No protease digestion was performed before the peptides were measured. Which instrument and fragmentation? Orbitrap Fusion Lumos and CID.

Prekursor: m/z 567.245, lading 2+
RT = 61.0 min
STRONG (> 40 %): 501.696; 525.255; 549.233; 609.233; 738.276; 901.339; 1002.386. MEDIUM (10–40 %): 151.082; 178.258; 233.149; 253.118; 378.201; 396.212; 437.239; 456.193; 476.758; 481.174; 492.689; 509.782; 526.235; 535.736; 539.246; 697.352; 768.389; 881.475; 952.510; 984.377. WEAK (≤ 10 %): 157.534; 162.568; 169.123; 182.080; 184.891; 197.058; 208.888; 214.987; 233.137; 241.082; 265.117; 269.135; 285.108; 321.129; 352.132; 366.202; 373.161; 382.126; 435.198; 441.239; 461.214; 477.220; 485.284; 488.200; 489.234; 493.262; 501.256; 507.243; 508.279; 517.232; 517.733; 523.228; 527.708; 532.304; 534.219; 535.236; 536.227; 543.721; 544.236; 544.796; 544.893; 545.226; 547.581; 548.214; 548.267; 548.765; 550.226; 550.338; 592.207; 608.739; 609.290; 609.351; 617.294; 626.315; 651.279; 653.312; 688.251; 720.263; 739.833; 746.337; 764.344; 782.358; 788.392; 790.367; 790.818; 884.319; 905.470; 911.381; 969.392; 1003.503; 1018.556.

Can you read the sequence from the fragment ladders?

The 2+ precursor at m/z 567.245 corresponds to a neutral mass of 1132.475 Da.

Beginning at water plus a proton (19.018), read the y ions from the C-terminus:
y2 233.149: +214.131 = a gap (could be L/I + T, in either order)
y3 396.212: +163.063 = Y
y4 525.255: +129.043 = E
y5 653.312: +128.057 = Q
y6 782.358: +129.046 = E
Taking the last y ion from MH+ leaves 351.12 = an unread stretch

The b-ion series, read from the N-terminus, with a start of 1.007 (one proton):
b ion 352.132: +351.125 = an unread stretch
b ion 481.174: +129.042 = E
b ion 609.233: +128.059 = Q
b ion 738.276: +129.043 = E
b ion 901.339: +163.063 = Y
b ion 1002.386: +101.047 = T
From the end of the b ladder to the whole peptide (MH+, less water): 113.09 = L/I

These steps get as far as (351.125 Da)EQEYTL, leaving the gaps open. L stands for leucine or isoleucine, which have the same mass.

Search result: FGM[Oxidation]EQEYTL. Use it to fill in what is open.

FGM[Oxidation] accounts for the 351.125 gap (calc. 351.125).
Peptide mass: 1132.475 Da (calculated).

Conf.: very strong
Peak annotations:
y_2 +TL: 233.149
y_3 +Y: 396.212
y_4 +E: 525.255
y_5 +Q: 653.312
y_6 +E: 782.358
b_3 +FGM[Oxidation]: 352.132
b_4 +E: 481.174
b_5 +Q: 609.233
b_6 +E: 738.276
b_7 +Y: 901.339
b_8 +T: 1002.386
y_3-H2O: 378.201
y_4-H2O: 507.243
y_6-H2O: 764.344
y_7-H2O: 911.381
y_8-NH3: 969.392
b_5-NH3: 592.207
b_6-H2O: 720.263
b_7-NH3: 884.319
b_8-H2O: 984.377
int. YT: 265.117